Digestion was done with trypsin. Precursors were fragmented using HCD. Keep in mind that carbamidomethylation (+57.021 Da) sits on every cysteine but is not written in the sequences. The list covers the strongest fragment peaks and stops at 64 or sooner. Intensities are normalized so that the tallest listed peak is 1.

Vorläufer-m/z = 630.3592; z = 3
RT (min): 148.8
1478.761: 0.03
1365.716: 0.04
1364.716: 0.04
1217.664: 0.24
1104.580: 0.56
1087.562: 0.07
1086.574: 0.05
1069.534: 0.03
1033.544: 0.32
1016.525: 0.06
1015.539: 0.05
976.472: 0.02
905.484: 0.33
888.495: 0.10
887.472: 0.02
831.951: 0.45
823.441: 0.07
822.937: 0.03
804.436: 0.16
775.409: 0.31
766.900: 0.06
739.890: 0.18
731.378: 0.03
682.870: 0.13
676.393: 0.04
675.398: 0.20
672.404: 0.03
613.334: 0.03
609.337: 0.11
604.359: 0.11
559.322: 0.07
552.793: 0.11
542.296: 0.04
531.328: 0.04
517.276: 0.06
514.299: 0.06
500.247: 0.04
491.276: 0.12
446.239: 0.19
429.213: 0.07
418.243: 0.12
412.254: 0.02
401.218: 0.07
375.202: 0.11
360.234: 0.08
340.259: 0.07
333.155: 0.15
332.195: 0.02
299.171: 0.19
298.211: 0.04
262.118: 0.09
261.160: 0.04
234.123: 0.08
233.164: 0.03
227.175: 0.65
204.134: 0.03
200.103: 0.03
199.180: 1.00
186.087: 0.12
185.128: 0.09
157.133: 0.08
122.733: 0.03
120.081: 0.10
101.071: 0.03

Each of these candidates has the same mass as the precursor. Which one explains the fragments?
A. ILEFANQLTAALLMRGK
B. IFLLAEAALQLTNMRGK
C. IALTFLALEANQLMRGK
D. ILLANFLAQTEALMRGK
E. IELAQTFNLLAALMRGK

D
Matched fragment ions of the b and y series: 7 for A, 5 for B, 7 for C, 22 for D and 6 for E.

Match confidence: 0.99
Peak labels: imm(Q) 101.07 | imm(F) 120.08 | int. LA-CO 157.13 | int. LA 185.13 | int. AN 186.09 | a2 199.18 | int. AQ 200.10 | y2 204.13 | b2 227.18 | int. FL-CO 233.16 | int. NF-CO 234.12 | int. FL 261.16 | int. NF 262.12 | int. LLA 298.21 | int. LAN 299.17 | int. FLA 332.20 | int. ANF 333.16 | b3 340.26 | y3 360.23 | int. NFL 375.20 | int. LLAN 412.25 | int. LANF 446.24 | y4 491.28 | y9^2+ 517.28 | y10^2+ 552.79 | y5 604.36 | y11^2+ 609.34 | b6 672.40 | y6 675.40 | y12^2+ 682.87 | y13-NH3^2+ 731.38 | y13^2+ 739.89 | y14-NH3^2+ 766.90 | y14^2+ 775.41 | y7 804.44 | y15-NH3^2+ 823.44 | y15^2+ 831.95 | y8-H2O 887.47 | y16^2+ 888.50 | y8 905.48 | y9-H2O 1015.54 | y9-NH3 1016.53 | y9 1033.54 | y10-H2O 1086.57 | y10-NH3 1087.56 | y10 1104.58 | y11 1217.66 | y13 1478.76